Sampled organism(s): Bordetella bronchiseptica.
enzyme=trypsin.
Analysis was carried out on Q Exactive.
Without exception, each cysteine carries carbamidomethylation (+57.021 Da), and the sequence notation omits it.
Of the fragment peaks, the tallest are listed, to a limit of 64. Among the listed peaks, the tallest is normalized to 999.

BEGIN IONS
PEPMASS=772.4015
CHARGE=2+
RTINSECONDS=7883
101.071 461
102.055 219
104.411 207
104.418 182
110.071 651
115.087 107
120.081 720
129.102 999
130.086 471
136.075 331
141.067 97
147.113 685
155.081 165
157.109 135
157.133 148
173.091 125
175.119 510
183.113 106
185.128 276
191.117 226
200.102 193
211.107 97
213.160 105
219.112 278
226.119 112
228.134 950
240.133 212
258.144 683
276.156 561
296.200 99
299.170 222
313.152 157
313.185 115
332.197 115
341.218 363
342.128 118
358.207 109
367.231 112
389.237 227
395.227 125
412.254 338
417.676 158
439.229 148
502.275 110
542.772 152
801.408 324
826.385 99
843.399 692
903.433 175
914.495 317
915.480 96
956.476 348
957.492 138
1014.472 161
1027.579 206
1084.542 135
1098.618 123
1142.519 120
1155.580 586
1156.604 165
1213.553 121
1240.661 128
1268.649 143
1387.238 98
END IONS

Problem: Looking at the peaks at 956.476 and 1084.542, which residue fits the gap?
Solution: With a residue mass of 128.059, glutamine (Q) matches the gap of 128.066.

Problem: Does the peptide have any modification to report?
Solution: No, none to report.

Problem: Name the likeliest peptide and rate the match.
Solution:
* RPFTPEDLQAIEK	90%

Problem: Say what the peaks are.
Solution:
- y1, 147.113
- y2, 276.156
- y3, 389.237
- b4, 502.275
- b7, 843.399
- b8, 956.476
- b9, 1084.542
- b9++, 542.772
- b10, 1155.580
- b11, 1268.649
- y1-H2O, 129.102
- y1-NH3, 130.086
- y2-H2O, 258.144
- b7-NH3, 826.385
- a11, 1240.661
- internal LQA, 313.185
- internal PED, 342.128
- Imm-Q, 101.071
- Imm-E, 102.055
- Imm-F, 120.081